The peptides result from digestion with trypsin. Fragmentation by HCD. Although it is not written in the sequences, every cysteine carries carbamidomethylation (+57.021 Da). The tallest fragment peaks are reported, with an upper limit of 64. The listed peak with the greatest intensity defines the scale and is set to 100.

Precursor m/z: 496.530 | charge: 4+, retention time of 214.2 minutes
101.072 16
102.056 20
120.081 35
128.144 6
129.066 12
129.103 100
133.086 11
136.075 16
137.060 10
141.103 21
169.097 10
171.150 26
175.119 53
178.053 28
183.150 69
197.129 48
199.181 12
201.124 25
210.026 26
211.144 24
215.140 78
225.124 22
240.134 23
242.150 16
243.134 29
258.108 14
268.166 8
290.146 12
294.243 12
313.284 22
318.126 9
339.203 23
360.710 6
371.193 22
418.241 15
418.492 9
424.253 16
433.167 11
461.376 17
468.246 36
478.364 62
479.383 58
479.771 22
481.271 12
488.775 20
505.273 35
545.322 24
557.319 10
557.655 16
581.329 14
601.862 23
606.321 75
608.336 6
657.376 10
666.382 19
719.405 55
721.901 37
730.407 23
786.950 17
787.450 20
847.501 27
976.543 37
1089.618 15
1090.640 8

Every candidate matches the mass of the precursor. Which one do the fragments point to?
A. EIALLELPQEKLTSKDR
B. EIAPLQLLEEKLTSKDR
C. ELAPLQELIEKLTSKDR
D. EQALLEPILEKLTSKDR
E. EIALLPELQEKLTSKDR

Answer: C
Totals of matched b and y ions: 13 for A, 16 for B, 19 for C, 15 for D and 13 for E.

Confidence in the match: 90%
Matched peaks:
101.072	imm Q
102.056	a1
169.097	y4³⁺
175.119	y1
183.150	internal PL-CO
211.144	internal PL
215.140	a2
225.124	b2-H2O
242.150	internal LQ
243.134	b2
258.108	internal QE
290.146	y2
339.203	internal PLQ
371.193	internal LQE
418.241	y3
424.253	y7²⁺
468.246	internal PLQE
479.771	y8-H2O²⁺
488.775	y8²⁺
505.273	y4
545.322	y9²⁺
557.319	y14³⁺
557.655	y14³⁺ isotope
581.329	internal PLQEL
601.862	y10²⁺
606.321	y5
657.376	y11-H2O²⁺
666.382	y11²⁺
719.405	y6
721.901	y12-NH3²⁺
730.407	y12²⁺
786.950	y13²⁺
787.450	y13²⁺ isotope
847.501	y7
976.543	y8
1089.618	y9